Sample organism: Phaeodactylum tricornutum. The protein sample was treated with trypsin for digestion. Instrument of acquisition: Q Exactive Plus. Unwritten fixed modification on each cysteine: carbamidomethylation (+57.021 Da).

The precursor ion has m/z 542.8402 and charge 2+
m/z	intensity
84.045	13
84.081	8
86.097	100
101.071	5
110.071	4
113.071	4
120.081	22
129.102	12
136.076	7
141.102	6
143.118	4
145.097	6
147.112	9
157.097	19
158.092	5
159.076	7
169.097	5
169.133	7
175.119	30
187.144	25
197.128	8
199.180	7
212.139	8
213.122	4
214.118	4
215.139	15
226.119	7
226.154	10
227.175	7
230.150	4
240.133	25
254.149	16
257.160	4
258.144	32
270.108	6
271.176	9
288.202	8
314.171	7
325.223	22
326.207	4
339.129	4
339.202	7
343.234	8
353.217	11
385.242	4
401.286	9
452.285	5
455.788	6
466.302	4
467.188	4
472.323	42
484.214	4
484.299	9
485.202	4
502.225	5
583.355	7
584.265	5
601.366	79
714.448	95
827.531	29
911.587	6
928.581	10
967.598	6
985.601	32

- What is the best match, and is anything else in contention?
  - VGTLLEAILR (0.99)

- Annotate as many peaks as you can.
    84.05 imm(E-H2O)
  86.10 imm(L/I)
  129.10 a2+
  157.10 b2+
  158.09 y1-NH3+
  159.08 GT internal
  175.12 y1+
  187.14 TL-CO internal
  197.13 TL-H2O internal
  199.18 LL-CO internal
  215.14 TL internal
  227.18 LL internal
  230.15 a3+
  240.13 b3-H2O+
  258.14 b3+
  271.18 y2-NH3+
  288.20 y2+
  314.17 LEA internal
  353.22 b4-H2O+
  385.24 GTLL internal
  401.29 y3+
  455.79 y8-H2O++
  466.30 b5-H2O+
  472.32 y4+
  484.30 y9-H2O++
  583.36 y5-H2O+
  601.37 y5+
  714.45 y6+
  827.53 y7+
  928.58 y8+
  967.60 y9-H2O+
  985.60 y9+

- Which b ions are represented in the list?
  b2 and b3.

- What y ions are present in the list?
  y1, y2, y3, y4, y5, y6, y7, y8 and y9.

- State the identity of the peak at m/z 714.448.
  The ion y6+ gives the peak at m/z 714.448; it corresponds to the last 6 residues (LEAILR), charge 1+.

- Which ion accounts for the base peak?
  It is imm(L/I) at m/z 86.097: the immonium ion of leucine or isoleucine.